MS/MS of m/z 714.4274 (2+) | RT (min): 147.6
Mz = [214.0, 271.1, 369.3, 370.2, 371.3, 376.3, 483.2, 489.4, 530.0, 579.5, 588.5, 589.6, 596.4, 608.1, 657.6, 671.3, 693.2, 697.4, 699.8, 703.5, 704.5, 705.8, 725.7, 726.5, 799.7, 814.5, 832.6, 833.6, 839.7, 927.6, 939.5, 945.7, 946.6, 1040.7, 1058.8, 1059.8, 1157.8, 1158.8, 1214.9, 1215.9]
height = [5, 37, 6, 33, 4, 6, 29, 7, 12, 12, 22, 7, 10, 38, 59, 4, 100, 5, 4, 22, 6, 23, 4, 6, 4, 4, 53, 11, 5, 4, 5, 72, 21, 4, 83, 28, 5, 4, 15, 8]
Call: [Carbamyl]-AVGVLIEDVLTKK (90%)
Mods: carbamylation on the N-terminus; Theoretical neutral mass: 1426.8395 Da; Matched intensity: 80%; Cleavages seen: 10 of 12; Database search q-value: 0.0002; Protein: Aerobic glycerol-3-phosphate dehydrogenase (glpD, P18158); Protein positions: 207-219; Protein's organism: Bacillus subtilis; Order taken from the database: T11-K13
Annotation: 376.3 -> y3 +TKK, 489.4 -> y4 +L, 588.5 -> y5 +V, 703.5 -> y6 +D, 832.6 -> y7 +E, 945.7 -> y8 +I, 1058.8 -> y9 +L, 530.0 -> y9^2, 1157.8 -> y10 +V, 579.5 -> y10^2, 1214.9 -> y11 +G, 608.1 -> y11^2, 657.6 -> y12^2 +V, 271.1 -> b3 +[Carbamyl]-AVG, 370.2 -> b4 +V, 483.2 -> b5 +L, 596.4 -> b6 +I, 725.7 -> b7 +E, 939.5 -> b9 +DV, 814.5 -> y7-18, 927.6 -> y8-18, 1040.7 -> y9-18, 697.4 -> a7, 371.3 -> b4 isotope, 589.6 -> y5 isotope, 704.5 -> y6 isotope, 833.6 -> y7 isotope, 946.6 -> y8 isotope, 1059.8 -> y9 isotope, 1158.8 -> y10 isotope, 1215.9 -> y11 isotope

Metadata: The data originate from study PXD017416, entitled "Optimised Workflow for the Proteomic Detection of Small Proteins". The origin of the sample is Bacillus subtilis subsp. subtilis str. 168. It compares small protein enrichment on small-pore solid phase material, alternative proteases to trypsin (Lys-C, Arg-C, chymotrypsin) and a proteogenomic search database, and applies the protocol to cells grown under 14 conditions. Conditions of this sample: strain: 168 trp+; material: cells; extract: Lys-C digest; method: LTQ Orbitrap Elite, CID. The proteins were cleaved with trypsin. Which fragmentation method? CID. Fragment tolerance: 0.5 m/z.